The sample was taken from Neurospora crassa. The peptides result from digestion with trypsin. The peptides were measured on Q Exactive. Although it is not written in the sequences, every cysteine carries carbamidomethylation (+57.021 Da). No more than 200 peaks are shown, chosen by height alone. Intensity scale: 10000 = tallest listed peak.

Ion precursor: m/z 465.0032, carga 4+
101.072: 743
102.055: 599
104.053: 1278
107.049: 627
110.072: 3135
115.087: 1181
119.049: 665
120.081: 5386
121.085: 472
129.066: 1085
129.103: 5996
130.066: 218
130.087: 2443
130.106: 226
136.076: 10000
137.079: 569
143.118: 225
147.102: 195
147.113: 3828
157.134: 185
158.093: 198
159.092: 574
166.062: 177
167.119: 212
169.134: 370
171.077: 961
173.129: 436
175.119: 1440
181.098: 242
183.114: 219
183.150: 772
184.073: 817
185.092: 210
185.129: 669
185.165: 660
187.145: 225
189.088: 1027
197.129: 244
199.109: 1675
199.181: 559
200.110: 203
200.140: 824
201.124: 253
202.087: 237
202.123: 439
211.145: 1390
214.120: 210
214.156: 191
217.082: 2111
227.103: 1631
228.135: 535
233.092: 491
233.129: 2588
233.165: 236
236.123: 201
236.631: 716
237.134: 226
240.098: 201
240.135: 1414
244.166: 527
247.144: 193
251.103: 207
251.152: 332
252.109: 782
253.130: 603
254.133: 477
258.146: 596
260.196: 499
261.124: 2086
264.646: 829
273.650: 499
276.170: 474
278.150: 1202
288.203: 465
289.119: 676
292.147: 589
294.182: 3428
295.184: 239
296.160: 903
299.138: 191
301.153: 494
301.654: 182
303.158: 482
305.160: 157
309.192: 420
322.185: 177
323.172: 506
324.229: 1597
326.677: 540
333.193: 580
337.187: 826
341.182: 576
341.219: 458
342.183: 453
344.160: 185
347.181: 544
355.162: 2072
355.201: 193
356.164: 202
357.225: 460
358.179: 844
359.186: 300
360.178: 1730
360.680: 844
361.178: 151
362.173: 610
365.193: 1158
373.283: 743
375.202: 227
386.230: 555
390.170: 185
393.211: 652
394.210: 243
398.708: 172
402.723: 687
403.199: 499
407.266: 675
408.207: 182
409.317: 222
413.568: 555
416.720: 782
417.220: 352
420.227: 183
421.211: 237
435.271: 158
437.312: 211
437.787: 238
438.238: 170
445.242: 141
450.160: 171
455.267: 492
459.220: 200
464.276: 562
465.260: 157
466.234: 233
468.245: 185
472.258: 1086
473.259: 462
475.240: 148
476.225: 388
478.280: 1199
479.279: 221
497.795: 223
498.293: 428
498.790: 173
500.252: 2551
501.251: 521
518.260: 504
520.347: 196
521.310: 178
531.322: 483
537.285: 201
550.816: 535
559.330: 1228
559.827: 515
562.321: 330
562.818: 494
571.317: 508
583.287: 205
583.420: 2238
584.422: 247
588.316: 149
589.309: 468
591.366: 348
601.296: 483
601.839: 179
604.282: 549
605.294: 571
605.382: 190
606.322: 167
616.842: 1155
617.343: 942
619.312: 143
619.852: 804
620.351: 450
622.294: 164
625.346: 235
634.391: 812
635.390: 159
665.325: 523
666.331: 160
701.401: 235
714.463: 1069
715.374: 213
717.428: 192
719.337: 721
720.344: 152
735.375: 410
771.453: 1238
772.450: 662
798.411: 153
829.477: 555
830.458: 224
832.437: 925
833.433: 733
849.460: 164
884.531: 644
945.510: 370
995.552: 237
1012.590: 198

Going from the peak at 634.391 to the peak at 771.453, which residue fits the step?
Spacing 137.062 -> histidine (H), residue mass 137.059.

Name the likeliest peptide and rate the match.
EKPYTPEQIHNLIFK
Confidence: 99%
Competing matches: none close

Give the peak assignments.
136.076: imm. Y | 129.103: y1-H2O | 120.081: imm. F | 147.113: y1 | 294.182: y2 | 110.072: imm. H | 500.252: b4-H2O | 130.087: y1-NH3 | 355.162: internal PEQ | 240.135: b2-H2O | 771.453: y6 | 478.280: internal IHNL | 365.193: internal IHN | 337.187: b3-H2O | 634.391: y5 | 619.852: y10++ | 101.072: imm. Q | 407.266: y3 | 772.450: y6 M+1 | 884.531: y7 | 362.173: internal PYT | 102.055: a1 | 258.146: b2 | 137.079: imm. Y M+1 | 386.230: y6++ | 413.568: y10+++ | 501.251: b4-H2O M+1 | 571.317: y9++ | 518.260: b4 | 562.818: y9-NH3++ | 301.153: b5-H2O++ | 601.296: b5-H2O | 276.170: y2-H2O | 121.085: imm. F M+1 | 341.219: internal NLI | 620.351: y10++ M+1 | 498.293: y8-NH3++ | 309.192: y5-NH3++ | 562.321: y9-H2O++ | 295.184: y2 M+1 | 130.106: y1-H2O M+1 | 479.279: internal IHNL M+1 | 356.164: internal PEQ M+1 | 1012.590: y8 | 520.347: y4 | 355.201: b3 | 468.245: internal PEQI | 344.160: internal PYT-H2O | 301.654: b5-H2O++ M+1 | 498.790: y8-NH3++ M+1 | 635.390: y5 M+1 | 619.312: b5

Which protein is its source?
cysteine--tRNA ligase (NCU05642, Q7S618), residues 140 to 154.

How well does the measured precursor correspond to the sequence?
m/z (calc) = 465.0031; error = +0.2 ppm.

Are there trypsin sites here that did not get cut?
No, none.